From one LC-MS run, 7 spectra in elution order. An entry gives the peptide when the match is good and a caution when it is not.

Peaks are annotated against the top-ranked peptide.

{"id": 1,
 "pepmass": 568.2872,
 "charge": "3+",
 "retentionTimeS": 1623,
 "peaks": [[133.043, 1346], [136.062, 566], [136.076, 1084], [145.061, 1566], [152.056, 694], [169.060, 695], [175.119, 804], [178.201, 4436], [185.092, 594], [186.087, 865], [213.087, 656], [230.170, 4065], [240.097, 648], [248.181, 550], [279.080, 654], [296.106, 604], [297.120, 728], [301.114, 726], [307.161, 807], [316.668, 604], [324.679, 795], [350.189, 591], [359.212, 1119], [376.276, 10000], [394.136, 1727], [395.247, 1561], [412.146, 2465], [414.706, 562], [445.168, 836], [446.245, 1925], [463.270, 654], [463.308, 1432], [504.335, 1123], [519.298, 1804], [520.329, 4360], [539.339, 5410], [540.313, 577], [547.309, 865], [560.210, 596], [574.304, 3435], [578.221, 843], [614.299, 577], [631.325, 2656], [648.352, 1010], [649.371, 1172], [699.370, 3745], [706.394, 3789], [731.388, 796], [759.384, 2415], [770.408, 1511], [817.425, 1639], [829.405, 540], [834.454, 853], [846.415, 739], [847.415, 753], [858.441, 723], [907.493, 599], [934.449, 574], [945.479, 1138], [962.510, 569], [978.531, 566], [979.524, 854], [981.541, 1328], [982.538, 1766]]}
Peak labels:
- 133.043: imm. C(cam)
- 136.076: imm. Y
- 230.170: cleaved tag
- 350.189: y3 2+
- 359.212: b1
- 376.276: y1
- 446.245: b2
- 539.339: y2
- 574.304: b3
- 614.299: b4-NH3
- 631.325: b4
- 699.370: y3
- 731.388: a5
- 759.384: b5
- 770.408: y4
- 846.415: b6
- 847.415: b6 isotope
Candidate: (+229.16)-ESQGQSSAC(+57.02)YK(+229.16) [99%]
Order not fixed by the main ion series: none

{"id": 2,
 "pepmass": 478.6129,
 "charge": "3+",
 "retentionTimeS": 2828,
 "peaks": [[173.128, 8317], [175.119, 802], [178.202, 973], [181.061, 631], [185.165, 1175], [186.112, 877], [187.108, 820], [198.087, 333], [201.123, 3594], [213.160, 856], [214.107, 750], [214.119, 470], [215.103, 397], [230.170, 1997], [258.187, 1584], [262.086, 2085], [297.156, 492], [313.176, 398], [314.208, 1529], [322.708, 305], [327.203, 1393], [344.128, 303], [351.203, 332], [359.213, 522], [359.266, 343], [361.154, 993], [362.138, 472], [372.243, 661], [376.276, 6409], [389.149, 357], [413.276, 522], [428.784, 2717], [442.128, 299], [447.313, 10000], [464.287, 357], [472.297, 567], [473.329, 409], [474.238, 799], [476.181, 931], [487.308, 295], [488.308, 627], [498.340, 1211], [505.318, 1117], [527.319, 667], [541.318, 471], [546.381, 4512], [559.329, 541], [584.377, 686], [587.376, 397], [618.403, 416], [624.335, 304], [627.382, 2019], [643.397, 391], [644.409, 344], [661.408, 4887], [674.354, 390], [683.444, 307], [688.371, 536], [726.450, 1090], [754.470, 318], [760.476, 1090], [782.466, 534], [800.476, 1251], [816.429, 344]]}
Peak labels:
- 173.128: a2
- 185.165: internal VI-CO
- 187.108: internal VD-CO
- 201.123: b2
- 213.160: internal VI
- 214.119: internal VN
- 215.103: internal VD
- 230.170: cleaved tag
- 262.086: internal NM(+15.99)
- 314.208: b3
- 327.203: internal IVN
- 361.154: internal VNM(+15.99)
- 362.138: internal M(+15.99)VD
- 376.276: y1
- 413.276: b4
- 447.313: y2
- 474.238: internal IVNM(+15.99)
- 476.181: internal NM(+15.99)VD
- 527.319: b5
- 546.381: y3
- 643.397: y4-H2O
- 661.408: y4
- 674.354: b6
- 760.476: y5
Candidate: TVIVNM(+15.99)VDVAK(+229.16) [99%]
Order not fixed by the main ion series: T1-V2

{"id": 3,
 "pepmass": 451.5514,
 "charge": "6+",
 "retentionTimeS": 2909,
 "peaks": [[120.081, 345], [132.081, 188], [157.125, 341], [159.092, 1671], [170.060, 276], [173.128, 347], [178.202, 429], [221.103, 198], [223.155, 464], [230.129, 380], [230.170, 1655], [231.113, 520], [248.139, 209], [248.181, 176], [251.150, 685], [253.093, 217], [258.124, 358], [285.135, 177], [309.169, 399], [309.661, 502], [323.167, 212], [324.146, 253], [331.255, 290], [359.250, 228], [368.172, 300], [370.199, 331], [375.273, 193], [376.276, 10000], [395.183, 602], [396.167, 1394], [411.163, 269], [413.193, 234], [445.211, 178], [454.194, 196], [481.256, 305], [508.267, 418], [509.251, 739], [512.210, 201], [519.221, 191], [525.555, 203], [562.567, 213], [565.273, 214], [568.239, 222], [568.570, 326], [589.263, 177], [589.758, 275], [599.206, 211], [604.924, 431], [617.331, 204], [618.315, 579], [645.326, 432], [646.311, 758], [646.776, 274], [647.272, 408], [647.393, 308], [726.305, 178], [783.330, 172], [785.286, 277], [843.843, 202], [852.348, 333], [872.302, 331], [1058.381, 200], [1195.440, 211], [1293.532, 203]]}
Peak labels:
- 120.081: imm. F
- 159.092: imm. W
- 223.155: internal HL-CO
- 230.170: cleaved tag
- 248.139: a2
- 251.150: internal HL
- 253.093: internal DH
- 258.124: b2-H2O
- 285.135: internal FH
- 323.167: b5-H2O 2+
- 324.146: internal HW
- 359.250: y1-NH3
- 376.276: y1
- 395.183: b3-H2O
- 396.167: b3-NH3
- 411.163: internal HGSE
- 413.193: b3
- 445.211: b7-NH3 2+
- 508.267: b4-H2O
- 509.251: b4-NH3
- 589.263: b10-H2O 2+
- 589.758: b10-NH3 2+
- 645.326: b5-H2O
- 646.311: b5-NH3
- 646.776: b11-H2O 2+
- 647.272: b11-NH3 2+
- 647.393: y4
- 852.348: b15-NH3 2+
- 1293.532: b11-NH3
Candidate: QFHLHWGSSDDHGSEHTVDGVK(+229.16) [60%]

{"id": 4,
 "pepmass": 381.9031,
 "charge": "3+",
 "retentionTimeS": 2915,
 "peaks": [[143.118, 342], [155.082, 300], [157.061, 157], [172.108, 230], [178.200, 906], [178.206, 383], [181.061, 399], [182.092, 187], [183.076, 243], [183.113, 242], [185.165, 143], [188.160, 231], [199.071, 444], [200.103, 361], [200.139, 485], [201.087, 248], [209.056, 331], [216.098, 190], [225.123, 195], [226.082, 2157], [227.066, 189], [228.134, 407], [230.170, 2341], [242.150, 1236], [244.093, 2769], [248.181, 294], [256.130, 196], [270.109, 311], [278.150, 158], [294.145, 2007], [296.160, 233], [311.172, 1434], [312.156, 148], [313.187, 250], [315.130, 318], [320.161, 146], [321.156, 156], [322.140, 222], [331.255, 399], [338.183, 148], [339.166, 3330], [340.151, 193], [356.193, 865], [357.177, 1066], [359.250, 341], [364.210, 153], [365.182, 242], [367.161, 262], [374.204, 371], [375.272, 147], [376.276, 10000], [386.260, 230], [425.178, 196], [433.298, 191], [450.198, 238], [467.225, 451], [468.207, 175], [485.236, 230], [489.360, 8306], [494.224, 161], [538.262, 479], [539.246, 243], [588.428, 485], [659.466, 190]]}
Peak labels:
- 172.108: internal QA-CO
- 200.103: internal QA
- 200.139: internal NL-CO
- 216.098: a2
- 226.082: b2-H2O
- 227.066: b2-NH3
- 228.134: internal NL
- 230.170: cleaved tag
- 242.150: internal LQ
- 244.093: b2
- 313.187: internal LQA
- 339.166: b3-H2O
- 340.151: b3-NH3
- 356.193: internal NLQ
- 357.177: b3
- 359.250: y1-NH3
- 376.276: y1
- 467.225: b4-H2O
- 468.207: b4-NH3
- 485.236: b4
- 489.360: y2
- 538.262: b5-H2O
- 539.246: b5-NH3
- 588.428: y3
- 659.466: y4
Candidate: ENLQAVLK(+229.16) [99%]
Order not fixed by the main ion series: E1-N2

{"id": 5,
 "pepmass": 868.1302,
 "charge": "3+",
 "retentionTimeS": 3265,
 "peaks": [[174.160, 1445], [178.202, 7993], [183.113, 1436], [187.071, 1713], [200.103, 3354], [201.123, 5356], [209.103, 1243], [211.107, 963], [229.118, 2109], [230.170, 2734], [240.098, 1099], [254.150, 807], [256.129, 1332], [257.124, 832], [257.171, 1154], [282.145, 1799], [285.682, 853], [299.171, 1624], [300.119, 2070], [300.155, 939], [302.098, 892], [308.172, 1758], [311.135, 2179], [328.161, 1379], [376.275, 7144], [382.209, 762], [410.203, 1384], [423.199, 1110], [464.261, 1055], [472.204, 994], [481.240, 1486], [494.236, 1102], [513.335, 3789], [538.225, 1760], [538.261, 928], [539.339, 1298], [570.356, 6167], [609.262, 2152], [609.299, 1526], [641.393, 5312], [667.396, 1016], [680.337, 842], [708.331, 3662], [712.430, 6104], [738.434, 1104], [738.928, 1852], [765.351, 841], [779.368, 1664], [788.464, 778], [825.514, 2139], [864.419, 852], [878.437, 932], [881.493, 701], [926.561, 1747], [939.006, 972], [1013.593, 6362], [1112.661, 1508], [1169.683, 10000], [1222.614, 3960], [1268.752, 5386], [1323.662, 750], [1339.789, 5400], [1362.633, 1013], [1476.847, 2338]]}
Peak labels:
- 187.071: internal DA
- 200.103: internal AQ
- 201.123: a2
- 209.103: internal HA
- 211.107: b2-H2O
- 229.118: b2
- 230.170: cleaved tag
- 257.124: internal QQ
- 257.171: y2 2+
- 282.145: b3-H2O
- 285.682: y3 2+
- 299.171: internal VAQ
- 300.155: b3
- 302.098: internal DAD
- 308.172: internal VHA
- 328.161: internal AQQ
- 376.275: y1
- 410.203: b4-H2O
- 423.199: internal ADVH
- 513.335: y2
- 538.261: b5-H2O
- 570.356: y3
- 609.299: b6-H2O
- 641.393: y4
- 712.430: y5
- 738.928: y13 2+
- 788.464: y14 2+
- 825.514: y6
- 881.493: y16 2+
- 926.561: y7
- 939.006: y17 2+
- 1013.593: y8
- 1112.661: y9
- 1169.683: y10
- 1268.752: y11
- 1339.789: y12
- 1476.847: y13
Candidate: EVAQQAVDADVHAVGVSTLAAGHK(+229.16) [99%]
Order not fixed by the main ion series: E1-V2, Q4-V7, A9-D10

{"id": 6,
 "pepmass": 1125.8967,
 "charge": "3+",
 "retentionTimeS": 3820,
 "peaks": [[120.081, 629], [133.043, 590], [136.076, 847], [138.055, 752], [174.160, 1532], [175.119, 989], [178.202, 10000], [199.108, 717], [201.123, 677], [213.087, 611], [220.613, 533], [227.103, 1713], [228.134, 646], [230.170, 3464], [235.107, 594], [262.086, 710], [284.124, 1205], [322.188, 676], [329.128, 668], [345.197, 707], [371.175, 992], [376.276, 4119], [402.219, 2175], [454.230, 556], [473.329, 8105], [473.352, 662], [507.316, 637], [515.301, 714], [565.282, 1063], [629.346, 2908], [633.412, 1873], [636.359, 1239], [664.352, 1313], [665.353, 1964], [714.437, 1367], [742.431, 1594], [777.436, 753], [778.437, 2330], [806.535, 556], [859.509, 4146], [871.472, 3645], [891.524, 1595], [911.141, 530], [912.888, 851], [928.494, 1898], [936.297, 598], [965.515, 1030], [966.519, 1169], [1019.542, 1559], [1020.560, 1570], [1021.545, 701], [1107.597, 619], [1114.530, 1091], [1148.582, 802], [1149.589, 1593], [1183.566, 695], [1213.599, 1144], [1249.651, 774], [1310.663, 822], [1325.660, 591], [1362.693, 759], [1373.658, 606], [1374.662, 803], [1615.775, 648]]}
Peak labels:
- 133.043: imm. C(cam)
- 230.170: cleaved tag
- 284.124: internal EGP
- 376.276: y1
- 402.219: b2
- 454.230: internal PELN
- 515.301: b3
- 629.346: b4
- 633.412: y4
- 714.437: a5
- 742.431: b5
- 859.509: y6
- 871.472: b6
- 928.494: b7
- 1019.542: y7
- 1148.582: y8
- 1149.589: y8 isotope
- 1373.658: b11
- 1374.662: b11 isotope
- 1615.775: b13
Candidate: (+229.16)-GDINIEGPSM(+15.99)NIEGPELNVEC(+57.02)PEGSLK(+229.16) isolated at M+3 [80%] or (+229.16)-GDINIEGPSM(+15.99)NIEGPELN(+0.98)VEC(+57.02)PEGSLK(+229.16) isolated at M+2 [15%]

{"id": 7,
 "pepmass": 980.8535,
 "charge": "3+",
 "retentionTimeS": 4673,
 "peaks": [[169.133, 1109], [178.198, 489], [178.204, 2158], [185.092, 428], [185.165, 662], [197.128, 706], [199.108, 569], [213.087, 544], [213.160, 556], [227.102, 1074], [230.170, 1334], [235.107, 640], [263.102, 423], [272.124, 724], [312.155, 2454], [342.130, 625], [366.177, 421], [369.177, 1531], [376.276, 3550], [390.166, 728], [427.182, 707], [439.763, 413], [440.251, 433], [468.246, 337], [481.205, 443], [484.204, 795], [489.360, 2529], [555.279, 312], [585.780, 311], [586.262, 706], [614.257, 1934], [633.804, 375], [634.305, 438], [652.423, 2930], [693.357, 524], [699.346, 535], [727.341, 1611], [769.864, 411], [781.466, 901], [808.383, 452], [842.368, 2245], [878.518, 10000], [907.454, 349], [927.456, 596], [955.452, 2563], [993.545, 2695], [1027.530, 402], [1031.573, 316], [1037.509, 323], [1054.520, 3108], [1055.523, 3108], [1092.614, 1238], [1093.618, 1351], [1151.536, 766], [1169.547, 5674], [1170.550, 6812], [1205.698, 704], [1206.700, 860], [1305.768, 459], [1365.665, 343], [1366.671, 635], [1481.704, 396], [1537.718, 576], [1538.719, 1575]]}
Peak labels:
- 169.133: internal PV-CO
- 185.092: internal DP-CO
- 185.165: internal LV-CO
- 197.128: internal PV
- 199.108: internal PE-CO
- 213.087: internal DP
- 213.160: internal LV
- 227.102: internal PE
- 230.170: cleaved tag
- 235.107: a2
- 263.102: b2
- 272.124: internal VDG
- 312.155: internal VDP
- 342.130: internal DPE
- 366.177: internal DHI
- 369.177: internal PVDG
- 376.276: y1
- 390.166: internal PEY
- 427.182: internal DPVD
- 439.763: y5 2+
- 468.246: internal PVDGV
- 481.205: internal DHID
- 489.360: y2
- 586.262: a5
- 614.257: b5
- 633.804: b11 2+
- 634.305: b11 2+ isotope
- 652.423: y3
- 699.346: a6
- 727.341: b6
- 781.466: y4
- 842.368: b7
- 878.518: y5
- 927.456: a8
- 955.452: b8
- 993.545: y6
- 1054.520: b9
- 1055.523: b9 isotope
- 1092.614: y7
- 1093.618: y7 isotope
- 1151.536: b10-H2O
- 1169.547: b10
- 1170.550: b10 isotope
- 1205.698: y8
- 1206.700: y8 isotope
- 1365.665: b12
- 1537.718: b14
Candidate: DFVDHIDLVDPVDGVVLVDPEYLK(+229.16) [99%]
Order not fixed by the main ion series: D1-F2, V3-H5, D13-G14

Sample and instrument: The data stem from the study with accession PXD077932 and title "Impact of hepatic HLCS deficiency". Sampled organism(s): Mus musculus. Study of how liver-specific loss of the biotin ligase Hlcs, which removes all biotin-dependent carboxylation, changes the liver proteome. Livers of 24 h fasted Hlcs floxed mice injected with eGFP (control) or iCre virus were pooled in one TMT 10-plex set and fractionated into 24 fractions. Conditions of this sample: run type: fraction series; material: liver; genotype: Hlcs floxed; time: 24 h fasted; tmt mix: eGFP-injected control and iCre-injected Hlcs liver knockout; fraction: 18. Proteolytic enzyme: trypsin. Precursors were fragmented using HCD; instrument: Orbitrap Fusion Lumos.